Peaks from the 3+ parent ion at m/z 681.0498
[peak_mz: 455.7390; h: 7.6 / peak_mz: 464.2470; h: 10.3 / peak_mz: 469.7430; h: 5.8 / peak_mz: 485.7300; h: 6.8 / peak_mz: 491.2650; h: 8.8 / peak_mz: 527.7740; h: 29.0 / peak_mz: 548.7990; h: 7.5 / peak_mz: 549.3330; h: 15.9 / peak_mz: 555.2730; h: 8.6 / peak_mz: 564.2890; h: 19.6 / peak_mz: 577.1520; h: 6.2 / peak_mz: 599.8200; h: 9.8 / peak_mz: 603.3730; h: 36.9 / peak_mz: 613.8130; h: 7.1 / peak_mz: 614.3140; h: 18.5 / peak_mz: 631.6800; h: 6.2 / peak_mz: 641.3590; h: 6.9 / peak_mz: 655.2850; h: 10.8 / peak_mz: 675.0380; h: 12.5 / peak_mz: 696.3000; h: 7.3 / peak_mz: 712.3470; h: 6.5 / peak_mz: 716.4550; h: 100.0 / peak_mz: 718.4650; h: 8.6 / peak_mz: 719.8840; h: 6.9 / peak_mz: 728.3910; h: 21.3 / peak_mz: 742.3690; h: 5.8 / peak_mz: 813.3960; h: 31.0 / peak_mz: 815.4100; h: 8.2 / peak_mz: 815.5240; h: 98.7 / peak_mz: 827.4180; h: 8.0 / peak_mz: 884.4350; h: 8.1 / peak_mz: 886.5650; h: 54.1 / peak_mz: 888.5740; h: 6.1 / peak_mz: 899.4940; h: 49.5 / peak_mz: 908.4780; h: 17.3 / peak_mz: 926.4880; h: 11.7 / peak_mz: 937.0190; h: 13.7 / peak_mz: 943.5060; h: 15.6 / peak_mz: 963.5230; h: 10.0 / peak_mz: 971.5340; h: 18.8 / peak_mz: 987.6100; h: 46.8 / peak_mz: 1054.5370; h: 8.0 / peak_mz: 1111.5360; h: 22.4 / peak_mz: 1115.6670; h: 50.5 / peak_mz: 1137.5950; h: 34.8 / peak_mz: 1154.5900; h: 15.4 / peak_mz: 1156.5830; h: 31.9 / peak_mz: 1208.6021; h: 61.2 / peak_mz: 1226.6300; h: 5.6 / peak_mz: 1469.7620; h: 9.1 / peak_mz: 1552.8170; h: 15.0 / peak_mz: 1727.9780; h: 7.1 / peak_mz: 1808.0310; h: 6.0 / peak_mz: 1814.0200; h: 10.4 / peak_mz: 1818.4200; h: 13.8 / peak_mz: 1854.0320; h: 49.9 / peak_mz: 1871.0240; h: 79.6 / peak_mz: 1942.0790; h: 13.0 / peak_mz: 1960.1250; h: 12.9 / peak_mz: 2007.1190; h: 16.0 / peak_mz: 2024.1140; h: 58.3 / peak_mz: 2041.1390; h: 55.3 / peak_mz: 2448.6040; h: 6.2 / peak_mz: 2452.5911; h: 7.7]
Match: VAGSLHM[Oxidation]TIQTAVLIETLK [0.99]
Modified residues: oxidation on M7; Calculated monoisotopic mass: 2040.1289 Da; Explained intensity: 60%; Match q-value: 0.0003; Neutral mass: 2040.128 Da
Interpreted peaks:
m/z 527.7740: b10++
m/z 549.3330: y10-H2O++
m/z 603.3730: y5
m/z 613.8130: b12++
m/z 675.0380: precursor-H2O+++
m/z 712.3470: b7
m/z 716.4550: y6
m/z 719.8840: b14++
m/z 813.3960: b8
m/z 815.5240: y7
m/z 886.5650: y8
m/z 908.4780: b9-H2O
m/z 926.4880: b9
m/z 971.5340: y18++
m/z 987.6100: y9
m/z 1054.5370: b10
m/z 1115.6670: y10
m/z 1208.6021: b12-H2O
m/z 1226.6300: b12
m/z 1814.0200: y16
m/z 1854.0320: y17-NH3
m/z 1871.0240: y17
m/z 1942.0790: y18
m/z 2041.1390: precursor

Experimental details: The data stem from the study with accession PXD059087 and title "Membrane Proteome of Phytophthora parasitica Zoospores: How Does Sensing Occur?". This sample is of Phytophthora nicotianae origin. Sample conditions: material: zoospore cell body membrane fraction; time: zoospore stage; medium: V8 liquid medium, then 2% water agar for 7 days, zoospores released in water; extract: membrane-enriched (Mem-PER), SDS-PAGE gel band in-gel tryptic digest. Enzyme: trypsin. MS used: timsTOF Pro.